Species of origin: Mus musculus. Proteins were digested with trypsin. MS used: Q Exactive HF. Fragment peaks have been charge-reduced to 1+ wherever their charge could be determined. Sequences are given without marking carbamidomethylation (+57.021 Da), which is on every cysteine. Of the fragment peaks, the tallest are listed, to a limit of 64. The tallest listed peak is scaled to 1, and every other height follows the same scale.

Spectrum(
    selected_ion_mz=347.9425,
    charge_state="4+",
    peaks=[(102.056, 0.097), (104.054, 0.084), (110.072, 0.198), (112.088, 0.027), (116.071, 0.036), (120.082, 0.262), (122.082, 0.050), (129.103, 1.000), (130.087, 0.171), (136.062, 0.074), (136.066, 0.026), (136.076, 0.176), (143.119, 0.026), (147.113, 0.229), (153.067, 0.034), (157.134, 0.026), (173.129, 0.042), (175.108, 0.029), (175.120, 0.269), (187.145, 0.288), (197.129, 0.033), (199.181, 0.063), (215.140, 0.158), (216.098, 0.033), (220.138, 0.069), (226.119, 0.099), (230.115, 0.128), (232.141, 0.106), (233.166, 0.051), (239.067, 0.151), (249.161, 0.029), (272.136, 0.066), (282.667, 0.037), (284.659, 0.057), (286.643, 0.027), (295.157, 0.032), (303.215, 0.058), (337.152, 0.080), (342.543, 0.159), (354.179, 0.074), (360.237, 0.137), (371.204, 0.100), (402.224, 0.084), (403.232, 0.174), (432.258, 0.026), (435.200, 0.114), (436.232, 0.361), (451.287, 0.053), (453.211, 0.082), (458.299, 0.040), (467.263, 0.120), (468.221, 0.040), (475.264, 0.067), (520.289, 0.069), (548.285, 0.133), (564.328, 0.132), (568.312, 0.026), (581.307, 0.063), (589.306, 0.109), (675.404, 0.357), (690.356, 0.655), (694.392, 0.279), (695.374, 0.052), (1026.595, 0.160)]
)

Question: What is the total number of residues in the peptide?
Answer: Its length is 12 residues.

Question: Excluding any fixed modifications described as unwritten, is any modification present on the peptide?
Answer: No reportable modification.

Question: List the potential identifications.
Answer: ENKITITNDKGR (99%)

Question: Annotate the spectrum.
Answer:
175.120 y1
232.141 y2
360.237 y3
475.264 y4
589.306 y5
295.157 y5 2+
690.356 y6
402.224 y7 2+
286.643 y5-NH3 2+
564.328 y10-H2O 2+
354.179 b3-H2O
467.263 b4-H2O
568.312 b5-H2O
284.659 b5-H2O 2+
102.056 a1
216.098 a2
112.088 Imm-R-NH3

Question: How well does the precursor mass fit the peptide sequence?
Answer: Theory gives m/z 347.9428; the error is then -0.8 ppm.

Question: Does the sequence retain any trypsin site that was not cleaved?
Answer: The chain stayed uncut after K3 and K10, which makes 2.

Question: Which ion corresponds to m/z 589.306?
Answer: m/z 589.306 represents y5, namely the last 5 residues (NDKGR), charge 1+.